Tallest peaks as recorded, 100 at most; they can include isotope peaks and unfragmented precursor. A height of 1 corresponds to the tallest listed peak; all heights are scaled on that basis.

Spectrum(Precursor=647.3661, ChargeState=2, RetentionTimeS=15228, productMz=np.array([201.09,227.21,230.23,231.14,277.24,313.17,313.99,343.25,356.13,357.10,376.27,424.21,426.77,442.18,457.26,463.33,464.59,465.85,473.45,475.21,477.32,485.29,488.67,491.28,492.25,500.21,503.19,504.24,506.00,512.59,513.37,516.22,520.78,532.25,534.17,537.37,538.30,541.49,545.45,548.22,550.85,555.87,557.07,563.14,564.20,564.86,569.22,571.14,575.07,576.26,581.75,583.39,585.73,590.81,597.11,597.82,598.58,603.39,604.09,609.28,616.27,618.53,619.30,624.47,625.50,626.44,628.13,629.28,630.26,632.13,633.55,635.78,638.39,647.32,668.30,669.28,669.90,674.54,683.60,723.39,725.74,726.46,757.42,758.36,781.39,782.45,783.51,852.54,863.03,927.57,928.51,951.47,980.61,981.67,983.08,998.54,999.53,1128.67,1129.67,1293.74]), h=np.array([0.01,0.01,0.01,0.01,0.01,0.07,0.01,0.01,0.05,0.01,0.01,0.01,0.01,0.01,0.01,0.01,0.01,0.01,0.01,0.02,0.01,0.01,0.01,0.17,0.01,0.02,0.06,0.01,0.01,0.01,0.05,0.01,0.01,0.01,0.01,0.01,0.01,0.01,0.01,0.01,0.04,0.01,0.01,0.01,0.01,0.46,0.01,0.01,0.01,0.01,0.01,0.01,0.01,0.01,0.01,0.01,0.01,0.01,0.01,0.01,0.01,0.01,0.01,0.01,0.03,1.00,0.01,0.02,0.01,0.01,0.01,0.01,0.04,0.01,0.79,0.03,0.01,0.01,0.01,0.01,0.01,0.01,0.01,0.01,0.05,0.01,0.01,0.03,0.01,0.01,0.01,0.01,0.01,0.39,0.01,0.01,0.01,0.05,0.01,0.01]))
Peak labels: 313.17 = y(2)+, 343.25 = b(1)+, 513.37 = b(3)+, 626.44 = b(4)+, 638.39 = p-H2O++, 668.30 = y(5)+, 781.39 = y(6)+, 852.54 = b(6)+, 951.47 = y(8)+, 1128.67 = b(8)+, 1129.67 = b(8)+ 13C, 1293.74 = p+
Possible identities:
1. (tmt)-LGLIPEEFF 0.99
Monoisotopic mass: 1292.7219 Da; Precursor mass error: -3.3 ppm; Matched intensity: 57%; Bond coverage: 6 of 8; Source protein: ATP synthase peripheral stalk subunit b, mitochondrial (Atp5pb, P19511); Location: 56-64; Species: Rattus norvegicus; Termini: one end was not made by the enzyme; Stretches of unproven order: G2-L3, P5-E6

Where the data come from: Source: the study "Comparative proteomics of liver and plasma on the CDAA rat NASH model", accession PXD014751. This sample is of Rattus norvegicus origin. Experimental condition: strain: Han Wistar (RjHan:WI); time: 12 weeks on diet; diet: CDAA and CSAA animals mixed in one TMT plex. Digestion protease: trypsin. MS/MS on Orbitrap Fusion Lumos, fragmentation by CID.